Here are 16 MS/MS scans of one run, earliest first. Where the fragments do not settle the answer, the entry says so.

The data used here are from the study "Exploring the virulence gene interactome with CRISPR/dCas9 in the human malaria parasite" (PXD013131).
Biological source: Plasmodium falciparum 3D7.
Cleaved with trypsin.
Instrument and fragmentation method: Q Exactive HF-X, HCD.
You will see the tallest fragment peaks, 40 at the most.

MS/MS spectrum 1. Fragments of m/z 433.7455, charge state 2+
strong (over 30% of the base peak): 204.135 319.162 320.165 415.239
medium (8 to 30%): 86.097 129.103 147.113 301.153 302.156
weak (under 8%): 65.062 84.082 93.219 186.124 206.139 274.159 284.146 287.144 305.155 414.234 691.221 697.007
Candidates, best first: no peptide assigned

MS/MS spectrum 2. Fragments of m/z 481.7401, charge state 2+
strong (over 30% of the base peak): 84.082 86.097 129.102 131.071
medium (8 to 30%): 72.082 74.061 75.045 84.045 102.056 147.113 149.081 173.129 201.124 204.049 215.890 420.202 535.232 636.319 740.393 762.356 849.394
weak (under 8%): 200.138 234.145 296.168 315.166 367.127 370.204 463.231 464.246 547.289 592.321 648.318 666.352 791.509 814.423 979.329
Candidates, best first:
1. LSNLDMNR: 0.90
Identified fragments: 420.202 -> y3, 535.232 -> y4, 648.318 -> y5, 762.356 -> y6, 849.394 -> y7, 201.124 -> b2, 315.166 -> b3, 173.129 -> a2, 86.097 -> L/I immonium

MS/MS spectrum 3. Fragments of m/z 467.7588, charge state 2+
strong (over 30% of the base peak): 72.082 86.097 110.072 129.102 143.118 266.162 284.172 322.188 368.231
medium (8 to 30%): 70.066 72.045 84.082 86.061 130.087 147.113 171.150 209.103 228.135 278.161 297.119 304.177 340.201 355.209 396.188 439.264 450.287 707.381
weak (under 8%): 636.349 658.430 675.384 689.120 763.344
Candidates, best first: no peptide assigned

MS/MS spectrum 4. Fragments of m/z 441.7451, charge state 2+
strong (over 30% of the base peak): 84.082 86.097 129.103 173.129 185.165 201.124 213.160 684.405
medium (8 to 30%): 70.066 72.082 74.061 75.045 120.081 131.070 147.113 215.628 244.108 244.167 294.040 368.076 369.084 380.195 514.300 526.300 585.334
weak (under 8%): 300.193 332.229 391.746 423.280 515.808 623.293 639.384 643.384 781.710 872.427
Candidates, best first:
1. GWIHELK: 0.65
2. other: 0.35
Identified fragments: 147.113 -> y1, 526.300 -> y4, 639.384 -> y5, 244.108 -> b2, 623.293 -> b5, 129.103 -> y1-H2O, 380.195 -> int. IHE, 84.082 -> K-NH3 immonium, 86.097 -> L/I immonium

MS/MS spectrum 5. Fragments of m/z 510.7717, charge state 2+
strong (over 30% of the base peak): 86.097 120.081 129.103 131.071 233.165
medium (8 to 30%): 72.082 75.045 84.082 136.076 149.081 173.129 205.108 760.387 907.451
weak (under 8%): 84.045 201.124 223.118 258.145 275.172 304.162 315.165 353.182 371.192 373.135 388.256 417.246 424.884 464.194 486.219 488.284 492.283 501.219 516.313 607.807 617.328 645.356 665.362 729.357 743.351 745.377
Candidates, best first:
1. LFDEQLQK: 0.98
Identified fragments: 275.172 -> y2, 388.256 -> y3, 516.313 -> y4, 645.356 -> y5, 760.387 -> y6, 907.451 -> y7, 129.103 -> y1-H2O, 258.145 -> y2-NH3, 743.351 -> y6-NH3, 233.165 -> a2, 353.182 -> int. EQL-H2O, 371.192 -> int. EQL, 373.135 -> int. DEQ, 486.219 -> int. DEQL, 84.045 -> E-H2O immonium, 84.082 -> K-NH3 immonium, 86.097 -> L/I immonium, 120.081 -> F immonium

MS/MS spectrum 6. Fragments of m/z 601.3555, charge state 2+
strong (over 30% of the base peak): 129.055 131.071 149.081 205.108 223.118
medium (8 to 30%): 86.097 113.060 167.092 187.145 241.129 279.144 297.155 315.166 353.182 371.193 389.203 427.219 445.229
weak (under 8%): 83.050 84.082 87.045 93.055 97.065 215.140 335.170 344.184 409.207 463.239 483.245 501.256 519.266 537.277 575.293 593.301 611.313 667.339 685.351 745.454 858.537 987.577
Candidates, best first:
1. TIEIEDKIIK: 0.90
Identified fragments: 745.454 -> y6, 858.537 -> y7, 987.577 -> y8, 215.140 -> b2, 344.184 -> b3, 187.145 -> a2, 84.082 -> K-NH3 immonium, 86.097 -> L/I immonium

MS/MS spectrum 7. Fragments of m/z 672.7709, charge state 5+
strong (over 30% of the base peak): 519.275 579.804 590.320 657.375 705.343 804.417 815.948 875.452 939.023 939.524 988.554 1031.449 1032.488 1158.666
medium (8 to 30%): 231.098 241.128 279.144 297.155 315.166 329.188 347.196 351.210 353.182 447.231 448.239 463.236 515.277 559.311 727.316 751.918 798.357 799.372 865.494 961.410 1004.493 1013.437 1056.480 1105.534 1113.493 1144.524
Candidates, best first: none found

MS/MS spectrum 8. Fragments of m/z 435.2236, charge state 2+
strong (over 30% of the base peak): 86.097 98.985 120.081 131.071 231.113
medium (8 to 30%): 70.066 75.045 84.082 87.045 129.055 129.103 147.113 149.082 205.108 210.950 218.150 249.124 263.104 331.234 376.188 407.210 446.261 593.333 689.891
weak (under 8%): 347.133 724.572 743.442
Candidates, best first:
1. EFFDLAK: 0.95
Identified fragments: 147.113 -> y1, 218.150 -> y2, 331.234 -> y3, 446.261 -> y4, 593.333 -> y5, 129.103 -> y1-H2O, 249.124 -> a2, 263.104 -> int. FD, 376.188 -> int. FDL, 84.082 -> K-NH3 immonium, 86.097 -> L/I immonium, 120.081 -> F immonium

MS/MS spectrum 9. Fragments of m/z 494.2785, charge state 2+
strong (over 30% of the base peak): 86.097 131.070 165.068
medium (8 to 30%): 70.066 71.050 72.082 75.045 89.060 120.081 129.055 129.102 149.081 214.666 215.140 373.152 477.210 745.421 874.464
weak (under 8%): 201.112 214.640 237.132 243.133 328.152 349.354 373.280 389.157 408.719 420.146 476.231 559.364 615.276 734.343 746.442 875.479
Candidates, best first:
1. IEADWLLK: 0.65
2. other: 0.35
Identified fragments: 373.280 -> y3, 559.364 -> y4, 745.421 -> y6, 874.464 -> y7, 243.133 -> b2, 615.276 -> b5, 129.102 -> y1-H2O, 215.140 -> a2, 373.152 -> int. ADW, 86.097 -> L/I immonium

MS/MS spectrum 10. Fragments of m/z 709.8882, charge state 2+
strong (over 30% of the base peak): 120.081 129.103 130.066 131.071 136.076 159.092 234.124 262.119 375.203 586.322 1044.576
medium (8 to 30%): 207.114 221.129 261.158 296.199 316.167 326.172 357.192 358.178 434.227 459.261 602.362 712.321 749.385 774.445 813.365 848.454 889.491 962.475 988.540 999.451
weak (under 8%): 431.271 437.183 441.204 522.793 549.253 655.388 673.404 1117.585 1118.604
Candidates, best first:
1. NFIPVVYPVENK: 0.95
Identified fragments: 261.158 -> y2, 586.322 -> y5, 749.385 -> y6, 848.454 -> y7, 1044.576 -> y9, 522.793 -> y9(2+), 262.119 -> b2, 375.203 -> b3, 129.103 -> y1-H2O, 357.192 -> b3-H2O, 358.178 -> b3-NH3, 234.124 -> a2, 296.199 -> int. PVV, 326.172 -> int. PVE, 459.261 -> int. PVVY, 655.388 -> int. PVVYPV, 120.081 -> F immonium, 136.076 -> Y immonium

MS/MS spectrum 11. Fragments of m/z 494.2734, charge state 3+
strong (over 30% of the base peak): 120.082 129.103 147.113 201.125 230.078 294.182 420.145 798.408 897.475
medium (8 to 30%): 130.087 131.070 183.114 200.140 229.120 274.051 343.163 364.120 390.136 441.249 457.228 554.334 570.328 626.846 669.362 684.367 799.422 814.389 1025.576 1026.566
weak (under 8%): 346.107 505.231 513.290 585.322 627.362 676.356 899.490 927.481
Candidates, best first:
1. IDNLKVEDLFFK: 0.99
Identified fragments: 147.113 -> y1, 294.182 -> y2, 441.249 -> y3, 554.334 -> y4, 669.362 -> y5, 798.408 -> y6, 897.475 -> y7, 1025.576 -> y8, 513.290 -> y8(2+), 626.846 -> y10(2+), 684.367 -> y11(2+), 229.120 -> b2, 343.163 -> b3, 927.481 -> b8, 129.103 -> y1-H2O, 130.087 -> y1-NH3, 585.322 -> b10-H2O(2+), 201.125 -> a2, 899.490 -> a8, 230.078 -> int. DN, 457.228 -> int. VEDL, 505.231 -> int. EDLF, 120.082 -> F immonium

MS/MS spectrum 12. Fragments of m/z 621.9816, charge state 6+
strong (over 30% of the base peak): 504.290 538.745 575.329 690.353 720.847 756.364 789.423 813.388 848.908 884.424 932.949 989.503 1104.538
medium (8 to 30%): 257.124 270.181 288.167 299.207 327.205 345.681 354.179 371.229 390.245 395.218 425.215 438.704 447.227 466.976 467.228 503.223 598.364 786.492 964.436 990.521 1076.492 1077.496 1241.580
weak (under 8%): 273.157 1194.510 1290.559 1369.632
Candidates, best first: no peptide assigned

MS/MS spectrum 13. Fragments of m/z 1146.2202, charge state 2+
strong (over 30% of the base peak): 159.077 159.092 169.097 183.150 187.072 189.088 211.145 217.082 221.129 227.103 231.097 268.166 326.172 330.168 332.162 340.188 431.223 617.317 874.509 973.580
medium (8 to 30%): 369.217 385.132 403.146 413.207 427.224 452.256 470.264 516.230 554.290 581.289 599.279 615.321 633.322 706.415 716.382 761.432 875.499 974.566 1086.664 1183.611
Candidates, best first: unidentified

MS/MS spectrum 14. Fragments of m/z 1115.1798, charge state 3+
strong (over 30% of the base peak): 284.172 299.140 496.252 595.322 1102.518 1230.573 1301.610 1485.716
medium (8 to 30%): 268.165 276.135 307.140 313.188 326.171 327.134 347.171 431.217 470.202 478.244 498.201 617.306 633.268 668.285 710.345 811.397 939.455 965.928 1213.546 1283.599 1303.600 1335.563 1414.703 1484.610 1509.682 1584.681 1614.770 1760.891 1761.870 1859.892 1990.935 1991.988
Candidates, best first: unassigned

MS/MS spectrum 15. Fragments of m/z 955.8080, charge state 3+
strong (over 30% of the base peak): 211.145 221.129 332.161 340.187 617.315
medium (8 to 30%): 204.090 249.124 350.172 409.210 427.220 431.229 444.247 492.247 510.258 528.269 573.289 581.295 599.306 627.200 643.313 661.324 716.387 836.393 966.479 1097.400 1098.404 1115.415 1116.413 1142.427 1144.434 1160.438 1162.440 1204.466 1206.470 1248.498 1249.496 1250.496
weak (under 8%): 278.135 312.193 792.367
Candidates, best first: no reliable match

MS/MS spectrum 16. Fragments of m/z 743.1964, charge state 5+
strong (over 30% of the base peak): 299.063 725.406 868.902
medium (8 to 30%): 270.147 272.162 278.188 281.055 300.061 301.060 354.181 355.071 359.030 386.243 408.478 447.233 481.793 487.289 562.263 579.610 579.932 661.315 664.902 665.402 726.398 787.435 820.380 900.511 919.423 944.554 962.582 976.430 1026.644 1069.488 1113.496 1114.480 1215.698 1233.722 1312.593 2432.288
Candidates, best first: unassigned